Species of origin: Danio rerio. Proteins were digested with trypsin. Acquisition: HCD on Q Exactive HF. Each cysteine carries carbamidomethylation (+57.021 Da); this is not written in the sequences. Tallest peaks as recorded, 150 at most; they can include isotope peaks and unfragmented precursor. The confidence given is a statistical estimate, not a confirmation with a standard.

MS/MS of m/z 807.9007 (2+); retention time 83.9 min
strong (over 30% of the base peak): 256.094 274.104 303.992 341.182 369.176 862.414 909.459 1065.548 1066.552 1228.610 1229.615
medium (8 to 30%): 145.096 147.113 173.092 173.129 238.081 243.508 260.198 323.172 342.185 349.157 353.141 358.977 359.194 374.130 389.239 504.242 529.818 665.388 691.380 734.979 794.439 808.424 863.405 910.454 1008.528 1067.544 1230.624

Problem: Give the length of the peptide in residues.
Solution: Its length is 14 residues.

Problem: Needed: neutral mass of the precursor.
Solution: The m/z less the proton mass (1.00728), all multiplied by 2, is 1613.787 Da.

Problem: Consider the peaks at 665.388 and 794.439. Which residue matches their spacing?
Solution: A gap of 129.051 fits glutamate (E), residue mass 129.043.

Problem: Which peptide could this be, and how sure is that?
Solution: EGSIYGVDEYLEIK (confidence 99%)

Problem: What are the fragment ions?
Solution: y1 = 147.113, b3-H2O = 256.094, y2 = 260.198, b3 = 274.104, b4-H2O = 369.176, y3 = 389.239, y5 = 665.388, y6 = 794.439, y7 = 909.459, y8 = 1008.528, y9 = 1065.548, y9 13C = 1066.552, y10 = 1228.610, y10 13C = 1229.615, y10 13C2 = 1230.624

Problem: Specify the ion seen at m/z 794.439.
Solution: m/z 794.439 is identified as y6, representing the last 6 residues (EYLEIK), charge 1+.